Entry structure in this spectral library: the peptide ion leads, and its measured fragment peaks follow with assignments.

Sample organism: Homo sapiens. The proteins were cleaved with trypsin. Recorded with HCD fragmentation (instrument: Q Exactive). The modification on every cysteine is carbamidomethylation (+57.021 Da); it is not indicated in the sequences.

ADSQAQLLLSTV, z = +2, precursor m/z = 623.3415
118.087,246 = y1
120.081,999
136.076,260
143.118,170
159.092,750
161.092,161
173.128,275
175.119,187
187.071,195 = b2
189.087,574
201.123,657 = y2-H2O
211.144,189
215.139,788
216.098,167
219.133,847 = y2
227.175,232
229.118,225
258.124,336
267.149,175
270.145,331
288.155,208 = y3-H2O
306.166,319 = y3
332.122,205
387.202,473
423.202,161
426.271,166 = int(AQLL)
445.704,262
458.235,407
501.272,271
632.314,188
703.353,312
714.340,412 = b7
791.392,235
793.381,433
794.385,563
827.425,386 = b8
892.456,256
893.450,446
904.476,180
1001.533,316
Reliability: 99%

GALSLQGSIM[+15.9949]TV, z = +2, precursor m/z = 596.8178
101.071,231 = a2
118.086,164 = y1
120.081,558
133.061,262
136.076,321
159.091,269
173.128,276
175.118,100
187.144,698
197.129,219
201.123,726 = y2-H2O
215.139,390
219.133,764 = y2
229.118,183
242.150,533 = b3
263.140,340
311.171,581 = b4-H2O
329.181,482 = b4
330.164,563
348.160,412 = y3-H2O
357.067,244
366.168,267 = y3
388.161,204
405.181,174 = int(GSIM[+15.9949])
424.254,219 = b5-H2O
442.264,101 = b5
461.242,99 = y4-H2O
533.236,106
552.307,189 = b6-H2O
605.298,328 = y6-H2O
715.339,203
716.332,208
733.363,358
748.434,999
751.362,191 = y7
809.448,101 = b9-H2O
892.405,105
933.477,101
976.553,501
977.535,226
Reliability: 99%